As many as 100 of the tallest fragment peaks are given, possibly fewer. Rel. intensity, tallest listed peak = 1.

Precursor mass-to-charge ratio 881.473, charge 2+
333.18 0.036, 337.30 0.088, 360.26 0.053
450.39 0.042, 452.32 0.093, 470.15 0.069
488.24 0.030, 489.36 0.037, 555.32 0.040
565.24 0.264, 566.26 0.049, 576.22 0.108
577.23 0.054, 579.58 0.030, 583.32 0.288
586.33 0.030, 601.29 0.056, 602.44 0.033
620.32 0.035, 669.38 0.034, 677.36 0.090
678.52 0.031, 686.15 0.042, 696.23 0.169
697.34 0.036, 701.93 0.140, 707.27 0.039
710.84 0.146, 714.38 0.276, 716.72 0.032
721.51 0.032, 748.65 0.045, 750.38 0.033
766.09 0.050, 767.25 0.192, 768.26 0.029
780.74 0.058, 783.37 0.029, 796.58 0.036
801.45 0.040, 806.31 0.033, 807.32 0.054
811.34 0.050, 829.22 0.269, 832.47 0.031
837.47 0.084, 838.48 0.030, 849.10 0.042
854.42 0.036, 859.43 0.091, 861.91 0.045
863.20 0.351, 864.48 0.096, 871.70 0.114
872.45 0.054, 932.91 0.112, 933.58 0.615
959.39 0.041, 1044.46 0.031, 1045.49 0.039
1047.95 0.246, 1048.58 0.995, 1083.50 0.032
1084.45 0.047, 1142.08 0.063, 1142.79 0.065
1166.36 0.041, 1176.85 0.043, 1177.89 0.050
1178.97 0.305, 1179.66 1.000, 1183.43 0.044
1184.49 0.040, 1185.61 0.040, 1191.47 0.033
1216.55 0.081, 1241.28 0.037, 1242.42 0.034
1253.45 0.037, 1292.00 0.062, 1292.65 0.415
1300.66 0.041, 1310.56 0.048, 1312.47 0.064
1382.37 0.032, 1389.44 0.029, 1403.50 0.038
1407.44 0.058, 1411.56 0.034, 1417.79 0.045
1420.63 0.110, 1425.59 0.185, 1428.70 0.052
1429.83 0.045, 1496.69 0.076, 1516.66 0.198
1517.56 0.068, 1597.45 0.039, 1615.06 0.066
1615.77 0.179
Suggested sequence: EVIQIMDPEQEIALK[Label:13C(6)]
Confidence: very high
Formula: C71[13C]6H130N18O26S; Theoretical neutral mass: 1760.9326 Da; Matched intensity: 59%; Bonds covered: 10 of 14; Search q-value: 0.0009; Species: Saccharomyces cerevisiae; Observed mass: 1760.931 Da; Order taken from the database: E1-V2, P8-Q10, L14-K15
Labelled peaks: 337.30 y3, 450.39 y4, 452.32 b4-H2O, 470.15 b4, 555.32 a5, 565.24 b5-H2O, 583.32 b5, 696.23 b6-H2O, 701.93 y12-H2O++, 710.84 y12++, 714.38 b6, 767.25 y13++, 811.34 b7-H2O, 829.22 b7, 933.58 y8, 1048.58 y9, 1179.66 y10, 1183.43 b10, 1184.49 b10 iso1, 1292.65 y11, 1312.47 b11, 1420.63 y12, 1425.59 b12, 1496.69 b13, 1516.66 y13-NH3, 1517.56 y13-NH3 iso1, 1615.77 y14-NH3

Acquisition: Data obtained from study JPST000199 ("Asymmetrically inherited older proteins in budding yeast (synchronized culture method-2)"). Sampled organism(s): Saccharomyces cerevisiae. Sample details: run type: fraction series; material: daughter cells; time: one synchronized cell cycle from virgin G1 cells; fraction: 1. The proteins underwent trypsin digestion. Which instrument? LTQ Orbitrap. Fragment m/z values are accurate only to about 0.5.